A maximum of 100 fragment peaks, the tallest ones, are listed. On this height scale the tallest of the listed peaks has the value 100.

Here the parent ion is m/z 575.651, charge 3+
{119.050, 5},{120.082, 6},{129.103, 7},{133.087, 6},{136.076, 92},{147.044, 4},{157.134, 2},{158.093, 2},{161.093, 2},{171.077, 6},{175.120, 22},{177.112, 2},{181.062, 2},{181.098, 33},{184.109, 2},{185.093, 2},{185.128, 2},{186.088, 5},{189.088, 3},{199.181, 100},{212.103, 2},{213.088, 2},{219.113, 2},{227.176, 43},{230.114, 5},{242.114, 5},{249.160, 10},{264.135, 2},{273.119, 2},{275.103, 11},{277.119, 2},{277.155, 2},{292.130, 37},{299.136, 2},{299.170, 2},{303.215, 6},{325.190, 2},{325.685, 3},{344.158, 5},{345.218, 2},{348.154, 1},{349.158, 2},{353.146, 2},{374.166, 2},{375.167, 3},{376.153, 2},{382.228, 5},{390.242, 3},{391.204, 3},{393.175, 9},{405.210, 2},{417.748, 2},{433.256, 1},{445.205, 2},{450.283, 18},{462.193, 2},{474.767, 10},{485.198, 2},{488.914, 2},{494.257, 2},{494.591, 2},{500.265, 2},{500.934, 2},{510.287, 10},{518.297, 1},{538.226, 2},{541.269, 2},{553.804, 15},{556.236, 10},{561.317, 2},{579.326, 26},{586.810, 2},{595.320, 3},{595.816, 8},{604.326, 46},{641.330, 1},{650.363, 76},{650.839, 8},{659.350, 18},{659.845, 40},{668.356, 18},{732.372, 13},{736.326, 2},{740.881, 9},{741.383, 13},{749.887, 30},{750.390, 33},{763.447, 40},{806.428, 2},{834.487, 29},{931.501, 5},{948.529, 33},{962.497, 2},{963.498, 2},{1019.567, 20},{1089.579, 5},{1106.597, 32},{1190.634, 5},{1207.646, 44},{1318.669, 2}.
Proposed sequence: LLYQTSANALAEFKR
Match confidence: 0.99
Other possibilities: n/a
Modifications: none
Molecular formula: C78H125N21O23
Calculated monoisotopic mass: 1723.9257 Da
Share of listed intensity explained: 86%
Backbone bonds with an ion: 14 of 14
Protein's organism: Homo sapiens
Precursor neutral mass: 1723.931 Da
Order taken from the database: none
Fragment ions: a2 = 199.18; imm. Y = 136.08; y5 = 650.36; y11++ = 604.33; y11 = 1207.65; b2 = 227.18; y6 = 763.45; y12-NH3++ = 659.85; int. YQ = 292.13; y13++ M+1 = 750.39; y8 = 948.53; y10 = 1106.60; y13++ = 749.89; y7 = 834.49; y4 = 579.33; y1 = 175.12; y9 = 1019.57; y12-H2O++ = 659.35; y3 = 450.28; y12++ = 668.36; y10++ = 553.80; y13-H2O++ M+1 = 741.38; y9++ = 510.29; y8++ = 474.77; int. LY-CO = 249.16; int. YQT = 393.18; y13-H2O++ = 740.88; y11-NH3++ = 595.82; int. TS-H2O = 171.08; imm. F = 120.08; y2 = 303.22; y10-NH3 = 1089.58; int. AN = 186.09; int. QT = 230.11; int. SANA = 344.16; y6++ = 382.23; y8-NH3 = 931.50; y11-H2O++ = 595.32; int. YQT-H2O = 375.17; int. TS = 189.09; b3 = 390.24; y5++ = 325.69; int. LY = 277.16; int. EF = 277.12; int. YQ-CO = 264.14; y14++ = 806.43; y7++ = 417.75; b9 M+1 = 963.50; int. QT-H2O = 212.10; int. TSAN = 374.17; y12-NH3 = 1318.67; b9 = 962.50; int. SAN = 273.12; int. TS-CO = 161.09; y4-H2O = 561.32; int. AL-CO = 157.13; y1-NH3 = 158.09; int. NAL = 299.17; y13+++ = 500.27; int. AL = 185.13; b4 = 518.30; y3-NH3 = 433.26; int. AEF = 348.15

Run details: Derived from Homo sapiens. The peptide ions were fragmented by HCD.